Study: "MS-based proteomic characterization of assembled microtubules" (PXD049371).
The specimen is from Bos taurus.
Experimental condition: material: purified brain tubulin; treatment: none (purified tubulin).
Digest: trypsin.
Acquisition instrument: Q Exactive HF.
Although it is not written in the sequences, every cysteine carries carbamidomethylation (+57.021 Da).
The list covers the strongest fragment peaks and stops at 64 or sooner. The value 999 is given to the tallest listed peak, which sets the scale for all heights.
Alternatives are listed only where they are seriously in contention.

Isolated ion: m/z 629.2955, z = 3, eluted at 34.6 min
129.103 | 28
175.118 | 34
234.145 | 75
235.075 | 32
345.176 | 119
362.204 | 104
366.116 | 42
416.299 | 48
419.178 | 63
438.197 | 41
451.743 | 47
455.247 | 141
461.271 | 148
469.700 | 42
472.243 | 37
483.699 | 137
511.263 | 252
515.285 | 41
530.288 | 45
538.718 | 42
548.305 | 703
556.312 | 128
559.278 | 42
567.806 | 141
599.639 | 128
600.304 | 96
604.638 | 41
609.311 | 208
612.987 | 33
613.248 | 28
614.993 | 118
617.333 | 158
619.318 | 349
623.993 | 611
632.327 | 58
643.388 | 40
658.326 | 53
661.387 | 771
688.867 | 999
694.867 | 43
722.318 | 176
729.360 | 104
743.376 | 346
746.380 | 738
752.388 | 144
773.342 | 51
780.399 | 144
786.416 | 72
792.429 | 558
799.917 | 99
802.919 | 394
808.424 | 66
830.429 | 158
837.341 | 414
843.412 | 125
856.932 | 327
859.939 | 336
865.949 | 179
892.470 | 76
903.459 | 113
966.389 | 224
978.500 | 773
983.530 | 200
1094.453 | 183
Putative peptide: M[+15.9949]SMKEVDEQMLSVQSK
Reliability: leaning, 75%
Lower-ranked matches: MSM[+15.9949]KEVDEQMLSVQSK - doubtful, 25%
The fragments leave the site open.
Protein: Tubulin beta-4A chain (TUBB4A, Q3ZBU7) | Residues: 321-336 | Taxon: Bos taurus
Ions assigned (top candidate): 234.145 [y2], 362.204 [y3], 461.271 [y4], 548.305 [y5], 661.387 [y6], 792.429 [y7], 235.075 [b2], 366.116 [b3], 722.318 [b6], 837.341 [b7], 419.178 [b7^2], 966.389 [b8], 483.699 [b8^2], 1094.453 [b9], 613.248 [b10^2], 129.103 [y1-H2O], 345.176 [y3-NH3], 530.288 [y5-H2O], 903.459 [y8-NH3], 451.743 [y8-H2O^2], 658.326 [b6-CH4SO], 538.718 [b9-H2O^2], 472.243 [int(KEVD)]